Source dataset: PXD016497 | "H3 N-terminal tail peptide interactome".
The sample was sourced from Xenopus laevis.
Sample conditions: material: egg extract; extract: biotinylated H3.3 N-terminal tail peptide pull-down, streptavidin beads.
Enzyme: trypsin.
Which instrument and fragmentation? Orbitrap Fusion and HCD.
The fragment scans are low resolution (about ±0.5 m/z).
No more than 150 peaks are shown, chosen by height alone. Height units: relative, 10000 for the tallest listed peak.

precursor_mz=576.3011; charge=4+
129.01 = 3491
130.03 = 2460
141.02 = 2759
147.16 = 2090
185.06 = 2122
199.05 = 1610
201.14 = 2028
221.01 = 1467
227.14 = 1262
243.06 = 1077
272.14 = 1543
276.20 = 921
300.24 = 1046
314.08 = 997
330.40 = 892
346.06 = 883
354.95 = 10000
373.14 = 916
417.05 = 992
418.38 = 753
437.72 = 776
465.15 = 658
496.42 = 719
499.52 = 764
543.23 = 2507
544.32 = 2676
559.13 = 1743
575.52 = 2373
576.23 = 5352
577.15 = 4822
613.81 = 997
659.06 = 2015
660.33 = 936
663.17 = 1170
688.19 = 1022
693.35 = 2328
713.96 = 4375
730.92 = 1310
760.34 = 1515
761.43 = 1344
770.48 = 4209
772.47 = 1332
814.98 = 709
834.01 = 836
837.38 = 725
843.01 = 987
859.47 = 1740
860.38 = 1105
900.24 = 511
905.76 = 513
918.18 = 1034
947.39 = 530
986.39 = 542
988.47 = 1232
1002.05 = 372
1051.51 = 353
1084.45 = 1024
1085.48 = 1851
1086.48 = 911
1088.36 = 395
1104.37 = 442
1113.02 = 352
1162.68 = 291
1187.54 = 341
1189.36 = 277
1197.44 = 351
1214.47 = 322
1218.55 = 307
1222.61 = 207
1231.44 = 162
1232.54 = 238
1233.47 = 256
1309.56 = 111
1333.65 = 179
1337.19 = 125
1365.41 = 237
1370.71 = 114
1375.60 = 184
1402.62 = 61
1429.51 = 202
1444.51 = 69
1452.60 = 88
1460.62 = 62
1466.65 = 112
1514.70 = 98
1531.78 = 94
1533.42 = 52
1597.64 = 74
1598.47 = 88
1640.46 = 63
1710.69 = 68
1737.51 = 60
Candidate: IWSEDKDITEPESILEAAKK, probability 99%
Modifications: none
Calculated mass: 2301.1740 Da
Matched intensity: 22%
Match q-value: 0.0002
Species: Xenopus laevis
Fragment annotation:
  129.01 y1-18
  147.16 y1
  272.14 a2
  300.24 b2
  330.40 y6^2
  346.06 y3
  417.05 y4
  437.72 b7^2
  543.23 y10^2
  772.47 y7 or y14^2
  859.47 y8
  860.38 y8 13C
  988.47 y9
  1002.05 y18^2
  1085.48 y10
  1086.48 y10 13C
  1088.36 b9
  1214.47 y11